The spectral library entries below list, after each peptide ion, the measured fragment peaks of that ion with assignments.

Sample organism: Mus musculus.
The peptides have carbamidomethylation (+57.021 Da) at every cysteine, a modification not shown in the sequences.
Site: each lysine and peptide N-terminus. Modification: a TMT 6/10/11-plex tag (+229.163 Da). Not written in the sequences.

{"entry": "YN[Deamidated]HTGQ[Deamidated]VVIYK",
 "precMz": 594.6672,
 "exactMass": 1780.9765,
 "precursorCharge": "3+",
 "peaks": {"110.072": [841, "immonium H"], "120.081": 315, "136.076": [232, "immonium Y"], "156.077": 137, "159.077": [134, "TG internal"], "175.120": 110, "183.150": 117, "230.171": [719, "tag ion"], "248.181": 526, "285.010": 162, "287.007": 116, "288.120": [95, "TGQ[Deamidated] internal"], "299.062": 95, "309.167": 259, "323.164": [346, "b3 2+"], "350.685": 187, "351.675": 115, "355.070": 118, "357.067": 130, "364.683": [204, "b4-H2O 2+"], "373.688": [252, "b4 2+"], "376.276": [773, "y1"], "380.185": 148, "393.194": [396, "b5-H2O 2+"], "397.209": 138, "402.199": [323, "b5 2+"], "433.298": 193, "443.717": 125, "452.723": 391, "457.715": [330, "b6-H2O 2+"], "466.720": [953, "b6 2+"], "502.257": 156, "508.261": [694, "b2"], "516.255": [146, "b7 2+"], "539.340": [999, "y2"], "586.824": 192, "645.321": [325, "b3"], "652.425": [601, "y3"], "751.494": [283, "y4"], "932.434": [190, "b6"]}}
Chance of being right: 99%

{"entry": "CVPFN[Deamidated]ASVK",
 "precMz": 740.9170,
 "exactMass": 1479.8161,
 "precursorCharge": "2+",
 "peaks": {"110.072": 43, "120.081": [42, "immonium F"], "173.150": 37, "175.157": 42, "176.160": 42, "188.160": 56, "217.134": [42, "PF-CO internal"], "230.171": [497, "tag ion"], "245.129": [24, "PF internal"], "299.193": 54, "360.157": [116, "PFN[Deamidated] internal"], "362.207": [373, "a1"], "370.266": 27, "376.277": [321, "y1"], "389.200": 38, "390.202": [999, "b1"], "398.262": 61, "431.194": [54, "PFN[Deamidated]A internal"], "456.340": 23, "461.276": [297, "a2"], "475.346": [112, "y2"], "489.271": [329, "b2"], "500.216": 34, "518.227": [34, "PFN[Deamidated]AS internal"], "562.379": [130, "y3"], "599.285": 26, "633.416": [294, "y4"], "705.399": [22, "a4"], "733.395": [23, "b4"], "748.444": [78, "y5"], "835.439": 25, "836.441": 27, "848.421": [191, "b5"], "895.513": [52, "y6"], "919.458": [43, "b6"], "992.566": [308, "y7"], "1006.491": [49, "b7"], "1091.634": [36, "y8"], "1323.703": 51, "1324.704": 62}}
Chance of being right: 99%